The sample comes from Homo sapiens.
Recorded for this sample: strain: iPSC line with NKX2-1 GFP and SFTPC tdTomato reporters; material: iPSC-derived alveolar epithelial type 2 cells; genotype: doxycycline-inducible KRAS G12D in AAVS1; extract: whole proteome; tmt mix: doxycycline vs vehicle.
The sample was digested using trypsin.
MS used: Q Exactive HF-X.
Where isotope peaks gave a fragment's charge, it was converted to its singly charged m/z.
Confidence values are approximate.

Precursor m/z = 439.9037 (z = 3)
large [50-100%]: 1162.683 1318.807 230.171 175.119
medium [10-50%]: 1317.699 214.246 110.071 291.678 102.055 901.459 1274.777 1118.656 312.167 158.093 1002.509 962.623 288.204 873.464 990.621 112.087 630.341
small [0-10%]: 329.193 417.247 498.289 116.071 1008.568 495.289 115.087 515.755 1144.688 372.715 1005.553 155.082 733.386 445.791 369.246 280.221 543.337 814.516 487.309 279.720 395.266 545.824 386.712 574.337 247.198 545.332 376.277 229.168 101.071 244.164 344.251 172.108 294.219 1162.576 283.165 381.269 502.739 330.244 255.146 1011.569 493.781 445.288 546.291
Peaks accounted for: y1 175.12 | y2 288.20 | y3 417.25 | y4 546.29 | b4++ 386.71 | b5 901.46 | b6++ 515.76 | y1-NH3 158.09 | b2-NH3 498.29 | a5 873.46 | prec 1317.70 | imm Q 101.07 | imm E 102.06 | imm R-NH3 112.09 | whole tag 230.17
Assignment: [TMT6plex]-REQEEELR
Posterior probability: 95%
Molecular formula: C51[13C]4H93N16[15N]O20; Calculated mass: 1316.6887 Da; Bonds covered: 4 of 7; Protein match: Hepatoma-derived growth factor-related protein 2 (HDGFL2, Q7Z4V5); Taxon: Homo sapiens; Residues the ladder does not order: R1-E4